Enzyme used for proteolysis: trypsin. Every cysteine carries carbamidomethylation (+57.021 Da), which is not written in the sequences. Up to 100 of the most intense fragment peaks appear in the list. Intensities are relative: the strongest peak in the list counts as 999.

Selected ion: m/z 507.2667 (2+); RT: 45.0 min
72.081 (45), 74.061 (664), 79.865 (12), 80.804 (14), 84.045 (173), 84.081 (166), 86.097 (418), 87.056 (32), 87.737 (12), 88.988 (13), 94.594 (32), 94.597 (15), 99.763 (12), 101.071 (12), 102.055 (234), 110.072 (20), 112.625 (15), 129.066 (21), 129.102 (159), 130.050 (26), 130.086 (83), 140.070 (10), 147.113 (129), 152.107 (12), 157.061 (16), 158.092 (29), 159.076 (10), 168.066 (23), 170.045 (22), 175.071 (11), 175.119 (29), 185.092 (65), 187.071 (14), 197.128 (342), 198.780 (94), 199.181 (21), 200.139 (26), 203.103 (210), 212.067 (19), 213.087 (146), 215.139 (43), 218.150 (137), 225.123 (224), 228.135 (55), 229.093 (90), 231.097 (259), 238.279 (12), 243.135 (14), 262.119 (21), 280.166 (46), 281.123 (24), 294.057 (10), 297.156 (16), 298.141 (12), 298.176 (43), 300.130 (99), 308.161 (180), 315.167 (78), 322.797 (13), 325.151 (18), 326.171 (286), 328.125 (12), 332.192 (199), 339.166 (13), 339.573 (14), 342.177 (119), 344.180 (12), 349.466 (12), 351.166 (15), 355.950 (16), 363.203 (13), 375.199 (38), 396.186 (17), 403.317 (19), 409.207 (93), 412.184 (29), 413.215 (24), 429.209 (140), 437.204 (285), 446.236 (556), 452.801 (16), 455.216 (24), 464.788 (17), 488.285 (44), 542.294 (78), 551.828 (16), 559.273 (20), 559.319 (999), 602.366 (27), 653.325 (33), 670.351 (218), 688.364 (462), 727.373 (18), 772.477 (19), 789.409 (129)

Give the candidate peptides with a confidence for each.
(pyro)-QLTELNNAK
Estimated probability: 0.99

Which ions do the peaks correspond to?
imm. T = 74.061, a1 = 84.045, imm. K-NH3 = 84.081, imm. L/I = 86.097, imm. N = 87.056, imm. Q = 101.071, imm. E = 102.055, y1-H2O = 129.102, y1-NH3 = 130.086, y1 = 147.113, a2 = 197.128, y2-H2O = 200.139, int. TE-CO = 203.103, int. TE-H2O = 213.087, int. LT = 215.139, y2 = 218.150, b2 = 225.123, int. LN = 228.135, int. NN = 229.093, int. TE = 231.097, int. EL = 243.135, y5^2 = 280.166, a3 = 298.176, int. NNA = 300.130, b3-H2O = 308.161, y3-NH3 = 315.167, b3 = 326.171, y3 = 332.192, int. LNN = 342.177, int. LTE = 344.180, int. LNNA = 413.215, y4-NH3 = 429.209, b4-H2O = 437.204, y4 = 446.236, b4 = 455.216, y5-NH3 = 542.294, y5 = 559.319, y6-H2O = 670.351, y6 = 688.364, y7 = 789.409